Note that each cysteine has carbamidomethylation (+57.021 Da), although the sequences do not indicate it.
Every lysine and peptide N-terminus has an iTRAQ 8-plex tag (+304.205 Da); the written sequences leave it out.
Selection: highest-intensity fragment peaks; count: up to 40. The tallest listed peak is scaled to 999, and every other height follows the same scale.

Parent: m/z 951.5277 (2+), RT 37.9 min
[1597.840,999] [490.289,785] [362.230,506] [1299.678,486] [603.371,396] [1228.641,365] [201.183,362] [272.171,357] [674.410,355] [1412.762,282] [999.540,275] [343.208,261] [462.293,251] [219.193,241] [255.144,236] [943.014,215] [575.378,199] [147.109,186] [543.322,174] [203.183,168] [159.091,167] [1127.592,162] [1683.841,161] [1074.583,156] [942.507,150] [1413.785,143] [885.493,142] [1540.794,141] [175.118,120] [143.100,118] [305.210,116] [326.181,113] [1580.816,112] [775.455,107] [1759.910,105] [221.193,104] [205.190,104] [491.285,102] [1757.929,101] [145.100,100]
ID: GQLATQGGGWVTVAPR
ID confidence: 0.99
Matched intensity: 68%; Backbone bonds with an ion: 13 of 15; From protein: Uncharacterized protein (PCOR1329_LOCUS34936, A0ABN9T368); Location: 366-381; Neutral mass: 1901.041 Da; Order not shown by the fragments: W10-V11, T12-V13
Fragment ions:
[1597.840,999][n/a] [490.289,785][b2] [362.230,506][b1] [1299.678,486][y13] [603.371,396][b3] [1228.641,365][y12] [201.183,362][n/a] [272.171,357][y2] [674.410,355][b4] [1412.762,282][y14] [999.540,275][y10] [343.208,261][y3] [462.293,251][a2] [219.193,241][n/a] [255.144,236][y2-NH3] [943.014,215][parent-NH3++] [575.378,199][a3] [147.109,186][n/a] [543.322,174][y5] [203.183,168][n/a] [159.091,167][immonium W] [1127.592,162][y11] [1683.841,161][n/a] [1074.583,156][b9] [942.507,150][y9] [1413.785,143][n/a] [885.493,142][y8] [1540.794,141][y15] [175.118,120][y1] [143.100,118][n/a] [305.210,116][cleaved tag] [326.181,113][y3-NH3] [1580.816,112][n/a] [775.455,107][b5] [1759.910,105][n/a] [221.193,104][n/a] [205.190,104][n/a] [491.285,102][n/a] [1757.929,101][n/a] [145.100,100][n/a]

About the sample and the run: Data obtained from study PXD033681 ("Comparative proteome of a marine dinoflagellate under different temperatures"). The sample was sourced from Prorocentrum donghaiense. Sample conditions: material: cells; medium: K medium in filtered seawater (30 psu); itraq mix: 19, 22, 25 and 28 °C, two biological replicates each. The protease used was trypsin. Spectra were acquired by HCD fragmentation; the instrument was Q Exactive.